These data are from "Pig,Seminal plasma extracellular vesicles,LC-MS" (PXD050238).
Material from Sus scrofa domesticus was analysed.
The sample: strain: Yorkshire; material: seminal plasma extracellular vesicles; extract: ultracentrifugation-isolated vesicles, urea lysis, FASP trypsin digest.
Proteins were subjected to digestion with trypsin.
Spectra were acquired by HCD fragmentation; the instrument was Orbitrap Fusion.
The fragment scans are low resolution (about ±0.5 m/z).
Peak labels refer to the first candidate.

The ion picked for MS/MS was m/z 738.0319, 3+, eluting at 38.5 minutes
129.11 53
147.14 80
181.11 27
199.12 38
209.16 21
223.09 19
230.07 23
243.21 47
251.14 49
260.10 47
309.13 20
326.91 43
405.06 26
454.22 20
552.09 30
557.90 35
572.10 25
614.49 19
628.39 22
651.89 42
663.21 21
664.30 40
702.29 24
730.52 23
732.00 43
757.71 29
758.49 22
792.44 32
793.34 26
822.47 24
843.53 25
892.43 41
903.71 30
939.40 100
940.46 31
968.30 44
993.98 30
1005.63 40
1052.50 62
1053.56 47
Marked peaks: y1 +K (147.14), y2 +I (260.10), y5 +C[Carbamidomethyl]DE (664.30), y6 +Q (792.44), y7 +F (939.40), y8 +L (1052.50), y10(2+) +LH (651.89), y12(2+) +PD (757.71), y16(2+) (993.98), y1-H2O (129.11), y2-NH3 (243.21), b2-H2O (209.16), b8-H2O (892.43), b11-H2O(2+) (628.39), a2 (199.12), b12-H2O(2+) or b12-NH3(2+) (702.29), precursor-H2O(3+) (732.00), y7 isotope (940.46), y8 isotope (1053.56)
Putative IDs:
- EPTQNKPDLHLFQC[Carbamidomethyl]DEIK, 0.99
Formula: C96H150N26O32S; Theoretical neutral mass: 2211.0630 Da; Error: +4.9 ppm; Explained intensity: 58%; Backbone bonds with an ion: 9 of 17; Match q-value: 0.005; Stretches of unproven order: E1-P2, T3-K6, P7-D8, L9-H10, C14-E16